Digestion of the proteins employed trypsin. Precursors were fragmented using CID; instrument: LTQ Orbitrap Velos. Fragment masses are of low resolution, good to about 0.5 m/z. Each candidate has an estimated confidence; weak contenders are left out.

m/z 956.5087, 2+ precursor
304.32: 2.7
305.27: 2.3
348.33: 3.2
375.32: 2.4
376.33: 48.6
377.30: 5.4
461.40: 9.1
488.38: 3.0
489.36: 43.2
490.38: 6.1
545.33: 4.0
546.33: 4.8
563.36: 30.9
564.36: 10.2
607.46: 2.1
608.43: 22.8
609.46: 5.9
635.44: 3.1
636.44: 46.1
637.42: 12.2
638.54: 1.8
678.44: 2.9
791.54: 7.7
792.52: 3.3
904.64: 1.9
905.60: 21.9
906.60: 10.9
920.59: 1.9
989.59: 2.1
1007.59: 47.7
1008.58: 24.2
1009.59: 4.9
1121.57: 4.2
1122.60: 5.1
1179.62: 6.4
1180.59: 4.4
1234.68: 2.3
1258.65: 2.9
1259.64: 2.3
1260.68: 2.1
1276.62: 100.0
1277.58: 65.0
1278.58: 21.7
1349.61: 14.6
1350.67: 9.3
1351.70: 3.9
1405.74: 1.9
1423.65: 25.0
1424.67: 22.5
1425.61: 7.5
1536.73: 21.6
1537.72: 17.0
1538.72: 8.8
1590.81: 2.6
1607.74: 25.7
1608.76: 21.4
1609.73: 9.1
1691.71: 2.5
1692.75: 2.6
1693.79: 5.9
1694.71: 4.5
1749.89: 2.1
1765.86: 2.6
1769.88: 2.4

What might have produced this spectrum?
* [iTRAQ8plex]-ALFPGDSEIDQLFR [0.99]

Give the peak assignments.
| m/z | ion |
|---|---|
| 304.32 | y2-H2O |
| 348.33 | a1 |
| 376.33 | b1 |
| 377.30 | b1 iso1 |
| 461.40 | a2 |
| 489.36 | b2 |
| 490.38 | b2 iso1 |
| 545.33 | y4-H2O |
| 546.33 | y4-NH3 |
| 563.36 | y4 |
| 564.36 | y4 iso1 |
| 608.43 | a3 |
| 636.44 | b3 |
| 637.42 | b3 iso1 |
| 678.44 | y5 |
| 791.54 | y6 |
| 792.52 | y6 iso1 |
| 905.60 | b6 |
| 906.60 | b6 iso1 |
| 920.59 | y7 |
| 989.59 | y8-H2O |
| 1007.59 | y8 |
| 1008.58 | y8 iso1 |
| 1121.57 | b8 |
| 1122.60 | y9 |
| 1179.62 | y10 |
| 1180.59 | y10 iso1 |
| 1234.68 | b9 |
| 1258.65 | y11-H2O |
| 1276.62 | y11 |
| 1277.58 | y11 iso1 |
| 1349.61 | b10 |
| 1350.67 | b10 iso1 |
| 1405.74 | y12-H2O |
| 1423.65 | y12 |
| 1424.67 | y12 iso1 |
| 1536.73 | y13 |
| 1537.72 | y13 iso1 |
| 1590.81 | b12 |